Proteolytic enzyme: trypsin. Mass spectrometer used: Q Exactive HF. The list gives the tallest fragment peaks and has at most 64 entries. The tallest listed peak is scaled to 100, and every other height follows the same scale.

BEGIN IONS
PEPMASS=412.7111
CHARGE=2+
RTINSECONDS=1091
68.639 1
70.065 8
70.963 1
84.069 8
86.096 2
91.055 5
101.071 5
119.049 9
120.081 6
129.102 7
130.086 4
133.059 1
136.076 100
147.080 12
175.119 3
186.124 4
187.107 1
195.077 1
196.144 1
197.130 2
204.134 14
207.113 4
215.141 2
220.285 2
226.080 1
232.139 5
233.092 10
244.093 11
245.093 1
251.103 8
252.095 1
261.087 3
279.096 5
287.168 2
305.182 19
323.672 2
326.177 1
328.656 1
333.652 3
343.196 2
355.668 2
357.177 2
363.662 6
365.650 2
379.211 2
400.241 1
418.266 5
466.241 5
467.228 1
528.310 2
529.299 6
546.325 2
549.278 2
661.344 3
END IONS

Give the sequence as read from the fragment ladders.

The precursor, m/z 412.7111 with charge state 2+, has neutral mass 823.408 Da.

For the y series, read from the C-terminus and start from water plus a proton (19.018):
y2 204.134: +185.116 = a gap that fits G + K (order open)
y3 305.182: +101.048 = T
y4 418.266: +113.084 = L/I
y5 546.325: +128.059 = Q
y6 661.344: +115.019 = D
Remaining mass between the last y ion and MH+: 163.07 = Y

These steps get as far as YDQLT[185.116 Da], leaving the gaps open. L stands for leucine or isoleucine, which have the same mass.

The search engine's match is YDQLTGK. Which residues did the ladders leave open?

- GK: calculated 185.116, observed 185.116
The peptide's calculated mass is 823.408 Da.

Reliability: 99%
Annotation: 86.096 (imm L/I); 101.071 (imm Q); 129.102 (y1-H2O); 130.086 (y1-NH3); 136.076 (imm Y); 186.124 (y2-H2O); 187.107 (y2-NH3); 197.130 (int(LT-H2O)); 204.134 (y2); 215.141 (int(LT)); 244.093 (int(DQ)); 245.093 (int(DQ) iso1); 251.103 (a2); 261.087 (b2-H2O); 279.096 (b2); 287.168 (y3-H2O); 305.182 (y3); 343.196 (int(QLT)); 357.177 (int(DQL)); 418.266 (y4); 528.310 (y5-H2O); 529.299 (y5-NH3); 546.325 (y5); 661.344 (y6)